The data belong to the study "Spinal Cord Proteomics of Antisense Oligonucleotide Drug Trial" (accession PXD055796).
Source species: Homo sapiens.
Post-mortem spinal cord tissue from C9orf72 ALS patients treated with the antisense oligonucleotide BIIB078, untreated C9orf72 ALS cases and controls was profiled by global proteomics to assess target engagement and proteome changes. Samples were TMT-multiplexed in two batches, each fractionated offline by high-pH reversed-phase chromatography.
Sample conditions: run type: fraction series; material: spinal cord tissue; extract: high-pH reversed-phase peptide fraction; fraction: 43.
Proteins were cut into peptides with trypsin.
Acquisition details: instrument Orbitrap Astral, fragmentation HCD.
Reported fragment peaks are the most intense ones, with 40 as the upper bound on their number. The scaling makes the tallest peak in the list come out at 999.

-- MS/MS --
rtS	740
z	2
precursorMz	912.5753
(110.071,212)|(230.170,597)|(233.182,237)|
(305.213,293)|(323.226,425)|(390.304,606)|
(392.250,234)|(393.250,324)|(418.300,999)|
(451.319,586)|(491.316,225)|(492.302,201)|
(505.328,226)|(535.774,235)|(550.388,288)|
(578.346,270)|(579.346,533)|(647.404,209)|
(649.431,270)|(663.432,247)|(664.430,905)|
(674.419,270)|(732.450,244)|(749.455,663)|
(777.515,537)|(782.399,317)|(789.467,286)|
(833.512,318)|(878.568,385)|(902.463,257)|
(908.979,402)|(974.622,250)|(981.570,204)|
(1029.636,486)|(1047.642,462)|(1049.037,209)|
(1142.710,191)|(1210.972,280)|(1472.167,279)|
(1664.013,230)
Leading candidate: (+304.21)-ISLNTLTLNVK(+304.21)
Confidence in the match: very strong, 99%
PTMs: a TMTpro tag on the N-terminus and a TMTpro tag on K11
Error: -0.9 ppm
Explained intensity: 49%
Backbone bonds with an ion: 9 of 10
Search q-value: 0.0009
Protein: Flotillin-1 (FLOT1, O75955)
Location: 41-51
Neutral mass: 1823.136 Da
Assignments: 418.300 = b1; 664.430 = y3; 390.304 = a1; 451.319 = y1; 777.515 = y4; 1029.636 = b7-H2O; 1047.642 = b7; 878.568 = y5; 833.512 = b5; 305.213 = tag ion; 550.388 = y2; 974.622 = y6-NH3; 732.450 = b4; 505.328 = b2; 647.404 = y3-NH3; 1142.710 = b8-H2O